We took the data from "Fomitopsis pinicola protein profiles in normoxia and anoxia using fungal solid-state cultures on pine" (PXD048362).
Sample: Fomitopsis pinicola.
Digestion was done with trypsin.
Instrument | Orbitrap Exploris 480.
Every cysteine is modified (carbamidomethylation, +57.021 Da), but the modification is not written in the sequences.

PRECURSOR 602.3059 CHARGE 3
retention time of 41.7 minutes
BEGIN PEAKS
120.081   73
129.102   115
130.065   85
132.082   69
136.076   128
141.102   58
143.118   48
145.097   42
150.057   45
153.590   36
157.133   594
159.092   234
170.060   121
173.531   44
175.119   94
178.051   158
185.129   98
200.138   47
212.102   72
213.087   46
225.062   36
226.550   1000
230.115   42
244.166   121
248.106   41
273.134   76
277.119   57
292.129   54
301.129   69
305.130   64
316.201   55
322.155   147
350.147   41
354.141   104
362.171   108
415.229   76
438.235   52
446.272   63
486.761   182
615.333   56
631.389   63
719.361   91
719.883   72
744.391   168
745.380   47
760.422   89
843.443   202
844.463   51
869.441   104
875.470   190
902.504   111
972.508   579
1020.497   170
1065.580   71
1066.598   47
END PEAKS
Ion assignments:
mz,ion
175.119,y1 +R
446.272,y4 +TGL
631.389,y6 +GK
316.201,y6 2+
760.422,y7 +E
875.470,y8 +D
438.235,y8 2+
972.508,y9 +P
486.761,y9 2+
350.147,b2 +WY
322.155,a2
136.076,imm(Y)
159.092,imm(W)
Best match: WYQQNLPDEGKTGLR [0.99]
Mods: none
Formula: C80H121N23O25
Bond coverage: 7 of 14
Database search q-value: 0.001
From protein: Aminoglycoside phosphotransferase domain-containing protein (FOMPIDRAFT_1101889, S8FPW2)
Observed mass: 1803.896 Da
Stretches of unproven order: W1-Y2, Q3-L6, G10-K11, T12-L14